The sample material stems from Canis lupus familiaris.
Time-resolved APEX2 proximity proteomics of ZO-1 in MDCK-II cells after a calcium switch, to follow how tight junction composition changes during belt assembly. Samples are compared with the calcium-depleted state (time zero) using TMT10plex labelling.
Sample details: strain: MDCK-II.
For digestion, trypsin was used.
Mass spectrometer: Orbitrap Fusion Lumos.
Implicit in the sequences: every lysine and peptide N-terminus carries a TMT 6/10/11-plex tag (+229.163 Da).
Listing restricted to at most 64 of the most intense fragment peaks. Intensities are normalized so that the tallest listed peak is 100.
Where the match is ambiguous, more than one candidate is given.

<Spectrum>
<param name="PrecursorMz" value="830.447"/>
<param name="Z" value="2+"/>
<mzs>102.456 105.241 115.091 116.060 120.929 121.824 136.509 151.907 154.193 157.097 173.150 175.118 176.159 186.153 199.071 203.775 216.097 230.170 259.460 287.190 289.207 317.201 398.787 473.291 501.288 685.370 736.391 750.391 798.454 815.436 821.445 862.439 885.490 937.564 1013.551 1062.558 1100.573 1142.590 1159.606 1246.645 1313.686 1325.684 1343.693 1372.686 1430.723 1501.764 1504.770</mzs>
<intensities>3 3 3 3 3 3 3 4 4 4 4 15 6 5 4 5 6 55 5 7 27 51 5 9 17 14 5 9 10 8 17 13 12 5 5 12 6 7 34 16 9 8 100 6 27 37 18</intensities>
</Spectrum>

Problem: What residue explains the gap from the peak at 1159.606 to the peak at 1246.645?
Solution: A gap of 87.039 fits serine (S), residue mass 87.032.

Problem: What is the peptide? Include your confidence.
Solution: SPSPSLSQSGSQLR
How sure: 0.99

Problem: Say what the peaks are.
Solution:
ion	m/z
y1+	175.118
internal SQ	216.097
whole tag	230.170
a1+	289.207
b1+	317.201
a3+	473.291
b3+	501.288
b5+	685.370
b6+	798.454
p-H2O++	821.445
y8+	862.439
b7+	885.490
b8+	1013.551
y10+	1062.558
b9+	1100.573
y11-NH3+	1142.590
y11+	1159.606
y12+	1246.645
y13-H2O+	1325.684
y13+	1343.693
b12+	1372.686

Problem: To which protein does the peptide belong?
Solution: LIM domain 7 (LMO7, A0A8C0QLF0), residues 1728 to 1741.